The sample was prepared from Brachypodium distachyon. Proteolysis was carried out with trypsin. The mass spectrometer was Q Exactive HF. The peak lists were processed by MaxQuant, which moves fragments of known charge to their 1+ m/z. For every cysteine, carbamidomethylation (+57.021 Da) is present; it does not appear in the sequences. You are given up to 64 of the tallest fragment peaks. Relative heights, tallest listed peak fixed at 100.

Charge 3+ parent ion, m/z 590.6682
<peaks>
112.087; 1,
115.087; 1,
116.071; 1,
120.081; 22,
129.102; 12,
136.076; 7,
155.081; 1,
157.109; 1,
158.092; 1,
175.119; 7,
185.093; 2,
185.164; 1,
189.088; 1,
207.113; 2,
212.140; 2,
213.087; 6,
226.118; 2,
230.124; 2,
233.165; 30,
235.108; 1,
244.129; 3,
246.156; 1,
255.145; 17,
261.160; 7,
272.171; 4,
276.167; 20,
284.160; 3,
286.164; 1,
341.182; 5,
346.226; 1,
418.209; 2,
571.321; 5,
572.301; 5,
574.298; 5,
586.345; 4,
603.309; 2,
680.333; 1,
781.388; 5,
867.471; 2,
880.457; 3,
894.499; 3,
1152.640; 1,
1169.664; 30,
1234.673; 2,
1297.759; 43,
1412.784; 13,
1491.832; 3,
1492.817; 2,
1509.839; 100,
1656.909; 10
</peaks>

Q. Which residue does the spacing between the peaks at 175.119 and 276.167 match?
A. Difference 101.048, in line with threonine (T) (residue mass 101.048).

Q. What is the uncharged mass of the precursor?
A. Result 1768.983 Da; calc: (m/z − 1.00728) × 3.

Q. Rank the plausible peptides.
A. IFPDKPVTLRPTETR 99%

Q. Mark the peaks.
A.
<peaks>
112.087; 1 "immonium R-NH3",
115.087; 1 "none",
116.071; 1 "none",
120.081; 22 "immonium F",
129.102; 12 "none",
136.076; 7 "none",
155.081; 1 "none",
157.109; 1 "y1-H2O",
158.092; 1 "y1-NH3",
175.119; 7 "y1",
185.093; 2 "PD-CO internal",
185.164; 1 "none",
189.088; 1 "none",
207.113; 2 "none",
212.140; 2 "none",
213.087; 6 "PD internal",
226.118; 2 "none",
230.124; 2 "none",
233.165; 30 "a2",
235.108; 1 "none",
244.129; 3 "DK internal",
246.156; 1 "none",
255.145; 17 "none",
261.160; 7 "b2",
272.171; 4 "none",
276.167; 20 "y2",
284.160; 3 "none",
286.164; 1 "none",
341.182; 5 "b6-NH3++",
346.226; 1 "none",
418.209; 2 "none",
571.321; 5 "none",
572.301; 5 "none",
574.298; 5 "none",
586.345; 4 "none",
603.309; 2 "y5",
680.333; 1 "none",
781.388; 5 "none",
867.471; 2 "none",
880.457; 3 "none",
894.499; 3 "none",
1152.640; 1 "y10-NH3",
1169.664; 30 "y10",
1234.673; 2 "none",
1297.759; 43 "y11",
1412.784; 13 "y12",
1491.832; 3 "y13-H2O",
1492.817; 2 "y13-NH3",
1509.839; 100 "y13",
1656.909; 10 "y14"
</peaks>

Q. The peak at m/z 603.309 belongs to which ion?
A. The ion at m/z 603.309 is y5, corresponding to the last 5 residues (PTETR), charge 1+.

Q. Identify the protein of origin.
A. Large ribosomal subunit protein uL16c (rpl16, B3TN87), residues 68 to 82; number of other genes with the same peptide: 1.